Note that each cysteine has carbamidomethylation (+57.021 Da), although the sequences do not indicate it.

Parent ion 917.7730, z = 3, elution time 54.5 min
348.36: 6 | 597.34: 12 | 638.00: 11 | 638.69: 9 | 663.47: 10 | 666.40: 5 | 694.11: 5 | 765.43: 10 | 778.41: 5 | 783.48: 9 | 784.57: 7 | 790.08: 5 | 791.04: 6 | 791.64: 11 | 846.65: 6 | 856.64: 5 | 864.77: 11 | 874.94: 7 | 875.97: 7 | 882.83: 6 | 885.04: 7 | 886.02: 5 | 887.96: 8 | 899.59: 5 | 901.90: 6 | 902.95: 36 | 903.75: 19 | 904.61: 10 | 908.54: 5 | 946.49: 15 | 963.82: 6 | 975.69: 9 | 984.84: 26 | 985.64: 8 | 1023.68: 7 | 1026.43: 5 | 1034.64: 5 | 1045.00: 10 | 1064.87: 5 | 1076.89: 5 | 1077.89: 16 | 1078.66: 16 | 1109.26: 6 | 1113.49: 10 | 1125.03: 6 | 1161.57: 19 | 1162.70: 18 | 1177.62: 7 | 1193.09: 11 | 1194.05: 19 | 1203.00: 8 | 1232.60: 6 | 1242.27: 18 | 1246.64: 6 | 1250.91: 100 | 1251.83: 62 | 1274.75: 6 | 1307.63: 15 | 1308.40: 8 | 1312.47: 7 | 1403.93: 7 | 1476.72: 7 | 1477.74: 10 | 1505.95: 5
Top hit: HIDCASVYGN(deam)ETEIGEALKESVGSGK
Confidence in the match: medium
Lower-ranked matches: HIDCASVYGNETEIGEALKESVGSGK isolated at M+1 - very low
Neutral mass: 2750.297 Da
Marked peaks, taking the likeliest candidate:
348.36: 6 unassigned | 597.34: 12 b5 | 638.00: 11 y13(2+) | 638.69: 9 unassigned | 663.47: 10 y7 | 666.40: 5 b6-H2O | 694.11: 5 unassigned | 765.43: 10 b7-H2O | 778.41: 5 unassigned | 783.48: 9 b7 | 784.57: 7 unassigned | 790.08: 5 unassigned | 791.04: 6 unassigned | 791.64: 11 y8 | 846.65: 6 unassigned | 856.64: 5 unassigned | 864.77: 11 unassigned | 874.94: 7 unassigned | 875.97: 7 unassigned | 882.83: 6 unassigned | 885.04: 7 unassigned | 886.02: 5 unassigned | 887.96: 8 unassigned | 899.59: 5 unassigned | 901.90: 6 unassigned | 902.95: 36 y18(2+) | 903.75: 19 unassigned | 904.61: 10 y9 | 908.54: 5 unassigned | 946.49: 15 b8 | 963.82: 6 unassigned | 975.69: 9 y10 | 984.84: 26 y19(2+) | 985.64: 8 unassigned | 1023.68: 7 unassigned | 1026.43: 5 unassigned | 1034.64: 5 y20(2+) | 1045.00: 10 b19(2+) | 1064.87: 5 unassigned | 1076.89: 5 unassigned | 1077.89: 16 y21(2+) | 1078.66: 16 unassigned | 1109.26: 6 unassigned | 1113.49: 10 y22(2+) | 1125.03: 6 unassigned | 1161.57: 19 y12 | 1162.70: 18 unassigned | 1177.62: 7 unassigned | 1193.09: 11 unassigned | 1194.05: 19 unassigned | 1203.00: 8 unassigned | 1232.60: 6 unassigned | 1242.27: 18 y24-H2O(2+) | 1246.64: 6 unassigned | 1250.91: 100 y24(2+) | 1251.83: 62 unassigned | 1274.75: 6 unassigned | 1307.63: 15 y25(2+) | 1308.40: 8 unassigned | 1312.47: 7 unassigned | 1403.93: 7 y14 | 1476.72: 7 unassigned | 1477.74: 10 b13 | 1505.95: 5 unassigned

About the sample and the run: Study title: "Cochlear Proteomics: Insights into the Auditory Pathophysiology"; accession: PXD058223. The sample analysed here came from Mus musculus. Conditions of this sample: strain: BALB/c; material: cochlea. Protein digestion was performed with trypsin. Data were collected with CID fragmentation on LTQ Orbitrap Velos. Fragment masses are of low resolution, good to about 0.5 m/z.